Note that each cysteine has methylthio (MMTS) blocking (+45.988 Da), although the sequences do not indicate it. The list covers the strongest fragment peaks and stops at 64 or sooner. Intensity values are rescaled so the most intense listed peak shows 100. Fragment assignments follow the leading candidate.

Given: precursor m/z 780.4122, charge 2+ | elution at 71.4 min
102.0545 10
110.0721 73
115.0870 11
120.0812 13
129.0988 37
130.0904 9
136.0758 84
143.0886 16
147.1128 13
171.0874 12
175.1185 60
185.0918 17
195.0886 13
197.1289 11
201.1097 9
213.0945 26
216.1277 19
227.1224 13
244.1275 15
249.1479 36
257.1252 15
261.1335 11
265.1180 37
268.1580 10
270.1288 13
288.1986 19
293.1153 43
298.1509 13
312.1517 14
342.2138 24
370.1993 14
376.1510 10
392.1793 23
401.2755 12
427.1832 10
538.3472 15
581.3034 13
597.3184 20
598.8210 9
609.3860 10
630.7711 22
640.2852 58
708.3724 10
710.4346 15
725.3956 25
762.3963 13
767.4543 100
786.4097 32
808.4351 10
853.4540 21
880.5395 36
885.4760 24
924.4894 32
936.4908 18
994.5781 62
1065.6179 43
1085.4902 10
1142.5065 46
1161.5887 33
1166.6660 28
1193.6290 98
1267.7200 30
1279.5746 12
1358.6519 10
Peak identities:
102.0545  imm(E)
110.0721  imm(H)
136.0758  imm(Y)
175.1185  y1
265.1180  a2
288.1986  y2
293.1153  b2
376.1510  b3-18
538.3472  y4
609.3860  y5
710.4346  y6
767.4543  y7
880.5395  y8
994.5781  y9
1065.6179  y10
1142.5065  b11-17
1166.6660  y11
1267.7200  y12
Sequence: YETTANLGTAHLLR (prob. 99%)
PTMs: none
Elemental formula: C68H110N20O22
Precursor mass error: -0.3 ppm
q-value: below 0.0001
Precursor neutral mass: 1558.810 Da
Looks chimeric with: IYDLSKPEAEPDVVSGHTSGIK/3 at m/z 781.40, with y1 147.1128, b3 392.1793, y8 786.4097, y9 885.4760, b12 1358.6519

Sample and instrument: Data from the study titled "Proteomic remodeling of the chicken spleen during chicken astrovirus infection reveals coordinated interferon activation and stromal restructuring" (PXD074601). Sample: Gallus gallus. Sample conditions: strain: specific-pathogen-free White Leghorn; material: spleen; time: 4 days post-infection. Enzyme used for proteolysis: trypsin. Spectra were acquired on Q Exactive.